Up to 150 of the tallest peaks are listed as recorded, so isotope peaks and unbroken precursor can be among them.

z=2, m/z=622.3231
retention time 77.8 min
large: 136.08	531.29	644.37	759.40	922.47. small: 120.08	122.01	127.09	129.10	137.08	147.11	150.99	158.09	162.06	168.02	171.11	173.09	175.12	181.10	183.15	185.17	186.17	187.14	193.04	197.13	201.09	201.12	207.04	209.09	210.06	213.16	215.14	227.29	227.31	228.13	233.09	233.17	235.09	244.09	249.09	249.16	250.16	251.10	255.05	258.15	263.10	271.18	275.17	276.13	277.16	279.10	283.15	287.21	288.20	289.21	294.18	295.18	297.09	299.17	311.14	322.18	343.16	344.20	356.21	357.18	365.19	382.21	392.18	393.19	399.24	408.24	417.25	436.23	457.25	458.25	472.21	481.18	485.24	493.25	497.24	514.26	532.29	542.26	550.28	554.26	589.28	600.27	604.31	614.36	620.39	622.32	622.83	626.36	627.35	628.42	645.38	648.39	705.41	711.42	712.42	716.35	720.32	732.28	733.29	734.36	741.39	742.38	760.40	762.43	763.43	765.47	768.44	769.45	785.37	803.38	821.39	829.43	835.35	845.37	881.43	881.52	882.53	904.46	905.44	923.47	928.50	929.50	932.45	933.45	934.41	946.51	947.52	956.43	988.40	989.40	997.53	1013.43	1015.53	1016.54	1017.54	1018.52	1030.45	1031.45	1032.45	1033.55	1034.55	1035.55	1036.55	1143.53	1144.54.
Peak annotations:
175.12 → y1
288.20 → y2
417.25 → y3
531.29 → y4
644.37 → y5
759.40 → y6
922.47 → y7
1035.55 → y8
209.09 → b2
322.18 → b3
485.24 → b4
600.27 → b5
158.09 → y1-NH3
271.18 → y2-NH3
399.24 → y3-H2O
514.26 → y4-NH3
626.36 → y5-H2O
627.35 → y5-NH3
741.39 → y6-H2O
742.38 → y6-NH3
904.46 → y7-H2O
905.44 → y7-NH3
1017.54 → y8-H2O
1018.52 → y8-NH3
181.10 → a2
294.18 → a3
457.25 → a4
622.32 → prec^2
228.13 → int(IN)
244.09 → int(NE)
249.16 → int(LY-CO)
251.10 → int(YD-CO)
277.16 → int(LY)
279.10 → int(YD)
343.16 → int(DIN)
357.18 → int(INE)
392.18 → int(LYD)
472.21 → int(DINE)
136.08 → imm Y
137.08 → imm Y isotope
250.16 → int(LY-CO) isotope
289.21 → y2 isotope
295.18 → a3 isotope
393.19 → int(LYD) isotope
458.25 → a4 isotope
532.29 → y4 isotope
622.83 → prec^2 isotope
645.38 → y5 isotope
760.40 → y6 isotope
923.47 → y7 isotope
1036.55 → y8 isotope
Call: [Glu->pyro-Glu]-EPLYDINELR
Confidence in the match: 0.40
Could also be: none in contention
Measured neutral mass: 1242.632 Da

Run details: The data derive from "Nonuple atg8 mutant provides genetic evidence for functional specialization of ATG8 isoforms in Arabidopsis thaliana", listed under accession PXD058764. The sample was sourced from Arabidopsis thaliana. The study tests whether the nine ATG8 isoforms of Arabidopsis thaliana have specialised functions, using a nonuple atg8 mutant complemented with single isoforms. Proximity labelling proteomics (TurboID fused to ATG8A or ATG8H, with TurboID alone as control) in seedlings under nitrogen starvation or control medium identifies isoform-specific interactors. Experimental condition: strain: Col-0; material: seedlings, 7-day-old; extract: streptavidin pull-down of biotinylated proteins, on-bead trypsin digest. Proteins were proteolysed with trypsin. Acquisition details: instrument Orbitrap Exploris 480, fragmentation HCD.